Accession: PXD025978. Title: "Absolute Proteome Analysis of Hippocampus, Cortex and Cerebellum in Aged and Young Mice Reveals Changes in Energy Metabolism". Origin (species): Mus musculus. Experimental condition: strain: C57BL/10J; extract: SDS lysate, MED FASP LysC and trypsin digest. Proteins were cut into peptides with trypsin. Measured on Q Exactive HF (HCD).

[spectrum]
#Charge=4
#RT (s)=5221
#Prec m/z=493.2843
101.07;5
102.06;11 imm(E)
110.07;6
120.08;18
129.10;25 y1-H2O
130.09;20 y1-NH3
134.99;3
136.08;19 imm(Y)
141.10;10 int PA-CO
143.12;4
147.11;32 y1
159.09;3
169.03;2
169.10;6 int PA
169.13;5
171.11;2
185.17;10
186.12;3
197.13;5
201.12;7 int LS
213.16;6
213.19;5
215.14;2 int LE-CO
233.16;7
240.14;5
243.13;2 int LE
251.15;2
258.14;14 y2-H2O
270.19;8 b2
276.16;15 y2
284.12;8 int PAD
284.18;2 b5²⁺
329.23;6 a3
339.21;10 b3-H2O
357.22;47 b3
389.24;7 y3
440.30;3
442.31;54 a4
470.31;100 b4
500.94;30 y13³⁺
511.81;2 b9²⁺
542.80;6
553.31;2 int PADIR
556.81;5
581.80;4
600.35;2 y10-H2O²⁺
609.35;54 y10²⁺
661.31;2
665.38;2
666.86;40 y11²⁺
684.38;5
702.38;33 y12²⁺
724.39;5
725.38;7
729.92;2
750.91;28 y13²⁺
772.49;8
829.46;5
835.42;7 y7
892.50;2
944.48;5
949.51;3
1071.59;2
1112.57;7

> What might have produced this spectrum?
RLSLPADIRLPEGYLEK
Est. probability: 99%
Not ruled out: nothing close

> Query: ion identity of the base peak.
Peak at m/z 470.31, assigned b4: the first 4 residues (RLSL), charge 1+.

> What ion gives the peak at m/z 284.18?
The ion observed at m/z 284.18 is b5²⁺. It represents the first 5 residues (RLSLP), charge 2+.